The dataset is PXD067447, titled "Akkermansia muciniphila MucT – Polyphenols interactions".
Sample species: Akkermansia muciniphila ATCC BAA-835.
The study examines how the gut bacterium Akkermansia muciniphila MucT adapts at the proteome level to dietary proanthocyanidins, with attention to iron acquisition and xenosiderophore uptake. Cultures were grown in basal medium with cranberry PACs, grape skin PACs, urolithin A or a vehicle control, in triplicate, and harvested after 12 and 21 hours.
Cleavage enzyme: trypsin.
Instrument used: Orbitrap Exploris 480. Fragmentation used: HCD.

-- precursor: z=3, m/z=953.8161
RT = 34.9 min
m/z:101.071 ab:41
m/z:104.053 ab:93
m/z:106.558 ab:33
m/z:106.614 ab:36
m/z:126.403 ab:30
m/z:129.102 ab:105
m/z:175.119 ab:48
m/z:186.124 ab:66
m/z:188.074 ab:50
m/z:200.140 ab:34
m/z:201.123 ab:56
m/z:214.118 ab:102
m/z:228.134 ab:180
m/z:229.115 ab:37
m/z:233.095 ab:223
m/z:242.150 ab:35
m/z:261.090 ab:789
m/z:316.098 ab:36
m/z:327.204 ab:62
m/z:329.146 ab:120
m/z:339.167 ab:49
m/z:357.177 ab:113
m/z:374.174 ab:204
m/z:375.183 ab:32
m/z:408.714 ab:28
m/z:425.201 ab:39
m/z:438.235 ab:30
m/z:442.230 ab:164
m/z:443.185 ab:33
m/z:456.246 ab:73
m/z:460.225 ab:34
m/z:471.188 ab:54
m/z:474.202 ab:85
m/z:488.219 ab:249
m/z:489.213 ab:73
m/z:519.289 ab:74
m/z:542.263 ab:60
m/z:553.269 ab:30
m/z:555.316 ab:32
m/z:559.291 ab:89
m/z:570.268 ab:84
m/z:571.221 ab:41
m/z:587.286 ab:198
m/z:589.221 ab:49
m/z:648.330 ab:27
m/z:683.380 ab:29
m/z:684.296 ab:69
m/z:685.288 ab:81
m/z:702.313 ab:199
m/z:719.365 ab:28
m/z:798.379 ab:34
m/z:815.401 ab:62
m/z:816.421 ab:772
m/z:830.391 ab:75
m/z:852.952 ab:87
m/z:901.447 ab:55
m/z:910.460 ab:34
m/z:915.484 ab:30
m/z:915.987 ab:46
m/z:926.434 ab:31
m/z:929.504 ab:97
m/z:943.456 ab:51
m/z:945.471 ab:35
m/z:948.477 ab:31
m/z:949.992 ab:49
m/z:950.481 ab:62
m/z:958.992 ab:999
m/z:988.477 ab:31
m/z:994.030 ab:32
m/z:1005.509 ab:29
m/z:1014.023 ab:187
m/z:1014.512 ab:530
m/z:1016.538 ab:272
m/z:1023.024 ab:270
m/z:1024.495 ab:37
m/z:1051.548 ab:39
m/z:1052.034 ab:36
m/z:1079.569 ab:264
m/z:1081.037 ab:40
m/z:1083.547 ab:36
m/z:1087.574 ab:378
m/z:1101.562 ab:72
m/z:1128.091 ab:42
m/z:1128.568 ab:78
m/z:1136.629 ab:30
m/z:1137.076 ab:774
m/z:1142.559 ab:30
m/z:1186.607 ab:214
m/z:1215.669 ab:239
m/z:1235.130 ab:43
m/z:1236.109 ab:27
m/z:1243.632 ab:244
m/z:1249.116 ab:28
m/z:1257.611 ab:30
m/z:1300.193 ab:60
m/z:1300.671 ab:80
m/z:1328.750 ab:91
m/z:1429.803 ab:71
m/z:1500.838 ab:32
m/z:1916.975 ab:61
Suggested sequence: MEINVDIQPDCTATLKASIPAETTAAR 99%
Chemical formula: C120H203N33O43S2; Theoretical neutral mass: 2858.4154 Da; Precursor mass error: +3.9 ppm; Intensity explained: 84%; Bonds covered: 21 of 26; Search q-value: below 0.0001; From protein: Trigger factor (tig, B2UQZ3); Residues: 1-27; Neutral mass: 2858.426 Da; Residues the ladder does not order: M1-E2, C11-T12, T23-A26
Marked peaks:
958.992  y19 2+
261.090  b2
1137.076  y22 2+
816.421  y8
1014.512  y20-NH3 2+
1087.574  y11
1016.538  y10
1023.024  y20 2+
1079.569  y21 2+
488.219  b4
1243.632  y24 2+
1215.669  y12
233.095  a2
1186.607  y23 2+
374.174  b3
702.313  b6
587.286  b5
1014.023  y20-H2O 2+
228.134  internal IN
442.230  internal INVD
329.146  internal NVD
357.177  internal EIN
214.118  internal NV
929.504  y9
104.053  immonium M
1328.750  y13
559.291  a5
852.952  y17 2+
685.288  b6-NH3
1128.568  y22-NH3 2+
519.289  y5
456.246  y9-H2O 2+
1429.803  y14
684.296  b6-H2O
186.124  internal NV-CO
327.204  internal INV
815.401  b7
950.481  y19-NH3 2+
1916.975  y19
201.123  internal SI
471.188  b4-NH3
943.456  b8
339.167  internal EIN-H2O
949.992  y19-H2O 2+
175.119  y1
1235.130  y24-NH3 2+
101.071  immonium Q
316.098  internal PDC
242.150  internal IQ
200.140  internal KA
460.225  a4
910.460  y18 2+
1500.838  y15
926.434  b8-NH3
408.714  y8 2+
719.365  y7
648.330  y6